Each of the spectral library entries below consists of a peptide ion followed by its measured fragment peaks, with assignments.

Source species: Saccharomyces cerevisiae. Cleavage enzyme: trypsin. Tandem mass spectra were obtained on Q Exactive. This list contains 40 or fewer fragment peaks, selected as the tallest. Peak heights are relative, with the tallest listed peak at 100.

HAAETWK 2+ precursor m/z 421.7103
[66.401, 5]
[70.066, 6]
[72.081, 43]
[74.061, 5] immonium T
[75.322, 4]
[84.081, 54] immonium K-NH3
[86.097, 30]
[110.071, 100] immonium H
[112.087, 5]
[120.081, 7]
[129.102, 67] y1-H2O
[130.065, 6]
[130.087, 41] y1-NH3
[136.075, 18]
[138.066, 4]
[143.118, 4]
[147.113, 42] y1
[158.092, 6]
[159.091, 41] immonium W
[175.119, 24]
[181.108, 21] a2
[195.087, 5]
[209.103, 46] b2
[215.114, 7]
[262.129, 6] b3-H2O
[333.191, 16] y2
[373.170, 4] int AAET
[376.128, 15]
[386.187, 5]
[404.196, 6]
[409.183, 6] b4
[434.239, 7] y3
[448.249, 4]
[492.221, 13] b5-H2O
[510.228, 6] b5
[563.279, 7] y4
[616.336, 13]
[634.318, 14] y5
[705.354, 21] y6
[715.413, 6]
Probability: 99%

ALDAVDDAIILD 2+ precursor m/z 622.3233
[86.097, 100] immonium L/I
[120.081, 14]
[129.102, 7]
[143.117, 2]
[147.112, 3]
[157.133, 10] a2
[159.091, 3]
[183.149, 4]
[185.128, 7] b2
[195.112, 12]
[199.180, 11] int II-CO
[201.123, 3]
[215.139, 4]
[227.174, 7] int II
[229.117, 4] y2-H2O
[247.128, 24] y2
[300.154, 9] b3
[302.098, 5] int DDA
[342.202, 4] y3-H2O
[370.143, 6]
[371.192, 7] b4
[374.239, 4]
[415.180, 5] int DDAI
[456.245, 6]
[486.215, 4]
[487.323, 3]
[520.241, 10]
[528.264, 3]
[585.286, 5] b6
[587.228, 5]
[613.224, 4]
[658.264, 2]
[663.326, 2]
[667.308, 4]
[672.282, 4]
[673.400, 3]
[700.322, 6] b7
[753.342, 4] b8-H2O
[771.353, 12] b8
[884.428, 5] b9
Probability: 99%

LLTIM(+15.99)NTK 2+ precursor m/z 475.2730
[70.066, 7]
[72.081, 7]
[84.045, 3]
[84.081, 7] immonium K-NH3
[86.097, 100] immonium L/I
[87.056, 3] immonium N
[88.040, 3]
[101.071, 2]
[110.071, 4]
[120.081, 4]
[129.102, 10] y1-H2O
[130.086, 3] y1-NH3
[136.075, 10]
[147.113, 6] y1
[173.128, 5]
[175.119, 4]
[182.128, 2]
[183.113, 4]
[187.144, 7] int LT-CO
[199.180, 50] a2
[200.139, 2]
[215.139, 3] int LT
[216.098, 4] int NT
[227.175, 14] b2
[244.093, 3]
[248.160, 2] y2
[294.147, 2]
[324.114, 5]
[362.208, 5]
[409.725, 3] y7-H2O(2+)
[445.240, 5] y4-CH4SO
[509.237, 14] y4
[558.324, 3] y5-CH4SO
[607.347, 3]
[622.320, 7] y5
[659.370, 22] y6-CH4SO
[723.374, 29] y6
[733.353, 3]
[772.455, 3] y7-CH4SO
[836.457, 4] y7
Probability: 99%